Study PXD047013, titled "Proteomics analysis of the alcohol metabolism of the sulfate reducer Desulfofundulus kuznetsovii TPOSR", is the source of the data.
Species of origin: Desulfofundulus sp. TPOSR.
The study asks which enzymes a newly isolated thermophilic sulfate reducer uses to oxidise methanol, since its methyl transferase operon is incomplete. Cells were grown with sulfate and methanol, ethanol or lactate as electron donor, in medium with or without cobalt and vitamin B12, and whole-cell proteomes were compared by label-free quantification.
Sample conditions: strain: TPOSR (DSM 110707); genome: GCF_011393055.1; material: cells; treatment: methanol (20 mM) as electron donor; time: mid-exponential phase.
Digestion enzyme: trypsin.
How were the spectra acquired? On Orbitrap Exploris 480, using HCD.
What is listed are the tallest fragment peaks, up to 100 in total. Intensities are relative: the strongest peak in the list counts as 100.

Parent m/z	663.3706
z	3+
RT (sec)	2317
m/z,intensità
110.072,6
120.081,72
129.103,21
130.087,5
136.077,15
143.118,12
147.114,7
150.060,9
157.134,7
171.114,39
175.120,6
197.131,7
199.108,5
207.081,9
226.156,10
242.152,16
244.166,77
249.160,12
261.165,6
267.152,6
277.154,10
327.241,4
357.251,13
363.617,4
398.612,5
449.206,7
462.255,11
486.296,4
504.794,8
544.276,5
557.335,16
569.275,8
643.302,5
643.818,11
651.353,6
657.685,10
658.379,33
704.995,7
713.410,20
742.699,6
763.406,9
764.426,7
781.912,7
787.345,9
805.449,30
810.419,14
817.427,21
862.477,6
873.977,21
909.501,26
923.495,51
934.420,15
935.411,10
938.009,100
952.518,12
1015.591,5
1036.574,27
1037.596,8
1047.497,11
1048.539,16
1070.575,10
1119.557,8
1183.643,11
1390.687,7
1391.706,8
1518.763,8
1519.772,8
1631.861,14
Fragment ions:
938.009	y17++
244.166	y2+
120.081	Imm-F
923.495	b9+
171.114	b2+
658.379	y6+
805.449	y7+
1036.574	b10+
909.501	y16++
873.977	y15++
817.427	y14++
129.103	y1-H2O+
242.152	b3+
557.335	y5+
1631.861	b15+
357.251	y3+
952.518	y8+
143.118	a2+
462.255	b9++
1183.643	b11+
226.156	y2-H2O+
657.685	precursor-NH3+++
781.912	y13++
449.206	FTAE internal
147.114	y1+
130.087	y1-NH3+
486.296	y4+
First choice: IGALARPEDIFFTAELPK 99%
Elemental formula: C93H146N22O26
Calculated monoisotopic mass: 1987.0779 Da
Precursor error: +6.1 ppm
Share of listed intensity explained: 66%
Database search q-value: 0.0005
Order taken from the database: R6-D9